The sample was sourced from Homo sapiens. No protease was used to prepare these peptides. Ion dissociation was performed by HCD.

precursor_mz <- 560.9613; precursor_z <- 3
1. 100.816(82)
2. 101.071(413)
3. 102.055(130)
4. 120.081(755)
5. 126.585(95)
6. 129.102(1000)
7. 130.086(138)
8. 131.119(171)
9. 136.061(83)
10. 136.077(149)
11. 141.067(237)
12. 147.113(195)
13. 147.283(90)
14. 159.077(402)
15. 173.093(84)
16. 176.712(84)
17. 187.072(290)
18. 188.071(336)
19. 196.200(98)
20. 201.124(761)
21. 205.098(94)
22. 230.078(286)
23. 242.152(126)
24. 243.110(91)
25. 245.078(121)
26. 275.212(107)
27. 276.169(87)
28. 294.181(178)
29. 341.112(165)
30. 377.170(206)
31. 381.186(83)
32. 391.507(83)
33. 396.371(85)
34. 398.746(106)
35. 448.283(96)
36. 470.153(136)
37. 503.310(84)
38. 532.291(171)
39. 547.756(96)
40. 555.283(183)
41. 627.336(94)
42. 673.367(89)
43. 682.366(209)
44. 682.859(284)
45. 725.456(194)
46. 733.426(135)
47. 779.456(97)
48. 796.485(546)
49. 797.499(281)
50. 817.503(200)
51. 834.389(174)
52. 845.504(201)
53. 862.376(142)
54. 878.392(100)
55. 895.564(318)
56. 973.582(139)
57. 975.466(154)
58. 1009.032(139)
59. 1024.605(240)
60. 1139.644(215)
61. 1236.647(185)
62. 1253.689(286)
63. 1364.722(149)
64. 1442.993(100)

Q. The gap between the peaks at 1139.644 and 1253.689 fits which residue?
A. They sit 114.045 apart, and that matches asparagine (N) (residue mass 114.043).

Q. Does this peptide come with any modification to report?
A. No reportable modification.

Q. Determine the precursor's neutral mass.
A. The neutral mass is 1679.862 Da, from (m/z − 1.00728) × 3.

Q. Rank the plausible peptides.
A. ADLQNDEVAFRKFK
ID confidence: firm, 99%
Other contenders: none

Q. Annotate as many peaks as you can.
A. 147.113 y1, 294.181 y2, 725.456 y5, 796.485 y6, 398.746 y6^2, 895.564 y7, 448.283 y7^2, 1024.605 y8, 1139.644 y9, 1253.689 y10, 627.336 y10^2, 187.072 b2, 129.102 y1-18, 130.086 y1-17, 779.456 y6-17, 1236.647 y10-17, 1364.722 y11-17, 682.366 y11-18^2, 682.859 y11-17^2, 159.077 a2, 555.283 parent-17^3, 230.078 ND internal, 242.152 LQ internal, 243.110 QN internal, 245.078 DE internal, 503.310 AFRK internal, 101.071 imm(Q), 102.055 imm(E), 120.081 imm(F)

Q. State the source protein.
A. Small ribosomal subunit protein eS1 (RPS3A, P61247), residues 72 to 85.

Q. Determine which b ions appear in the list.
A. b2.

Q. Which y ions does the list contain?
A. y1, y2, y5, y6, y7, y8, y9 and y10.